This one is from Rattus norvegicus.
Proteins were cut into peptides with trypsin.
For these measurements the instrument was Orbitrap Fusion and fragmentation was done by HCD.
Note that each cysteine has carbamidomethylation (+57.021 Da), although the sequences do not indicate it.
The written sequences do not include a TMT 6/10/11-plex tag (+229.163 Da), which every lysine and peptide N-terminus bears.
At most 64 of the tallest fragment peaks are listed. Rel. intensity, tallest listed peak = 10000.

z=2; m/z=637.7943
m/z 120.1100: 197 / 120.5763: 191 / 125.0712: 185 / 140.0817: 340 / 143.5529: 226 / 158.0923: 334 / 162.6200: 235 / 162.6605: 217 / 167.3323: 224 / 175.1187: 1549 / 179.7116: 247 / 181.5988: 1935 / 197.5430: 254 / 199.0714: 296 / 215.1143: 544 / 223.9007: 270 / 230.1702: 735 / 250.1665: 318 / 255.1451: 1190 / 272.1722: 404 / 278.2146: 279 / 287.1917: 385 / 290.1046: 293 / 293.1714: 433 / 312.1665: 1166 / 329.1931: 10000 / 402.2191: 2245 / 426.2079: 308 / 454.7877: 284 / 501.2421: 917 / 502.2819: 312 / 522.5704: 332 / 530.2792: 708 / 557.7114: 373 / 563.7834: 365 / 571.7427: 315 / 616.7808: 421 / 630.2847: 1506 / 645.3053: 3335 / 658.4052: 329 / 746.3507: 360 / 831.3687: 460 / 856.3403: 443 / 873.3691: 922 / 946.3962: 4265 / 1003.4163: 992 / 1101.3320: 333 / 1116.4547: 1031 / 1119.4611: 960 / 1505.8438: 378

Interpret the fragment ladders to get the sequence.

The neutral mass calculated from the precursor m/z 637.7943 and charge 2+ is 1273.574 Da.

y ions: C-terminus first, starting mass water plus a proton (19.018):
y1 175.1187: +156.1009 = R
y2 272.1722: +97.0535 = P
y3 329.1931: +57.0209 = G
y5 501.2421: +172.0490 = tentatively D + G, order unknown
y6 630.2847: +129.0426 = E
y8 873.3691: +243.0844 = tentatively D + Q, or E + N, or G + W, order unknown
Gap between the last y ion and the whole peptide (MH+): 401.21 = tentatively D + G, after taking off the terminal +229.16, order unknown

b ladder (N-terminus first), start = proton (1.007):
b1 287.1917: +286.1844 = G with the terminal +229.16
b2 402.2191: +115.0274 = D
b3 530.2792: +128.0601 = Q
b4 645.3053: +115.0261 = D
b? 831.3687: +186.0634 = tentatively W, or A + D, or E + G, order unknown
b? 946.3962: +115.0275 = D
b? 1003.4163: +57.0201 = G
Gap from the last b ion to MH+ - H2O: 253.15 = tentatively P + R, order unknown

Between the cleavages of b 831.3687 and y 501.2421, by the precursor mass: 57.02 = G

GDQDEGDGPR matches; calculated mass 1273.574 Da.

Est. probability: 0.99
Labelled peaks: 158.0923 [y1-NH3+], 175.1187 [y1+], 230.1702 [tag ion], 255.1451 [y2-NH3+], 272.1722 [y2+], 287.1917 [b1+], 312.1665 [y3-NH3+], 329.1931 [y3+], 402.2191 [b2+], 426.2079 [y4-H2O+], 501.2421 [y5+], 502.2819 [a3+], 530.2792 [b3+], 630.2847 [y6+], 645.3053 [b4+], 831.3687 [b6+], 856.3403 [y8-NH3+], 873.3691 [y8+], 946.3962 [b7+], 1003.4163 [b8+]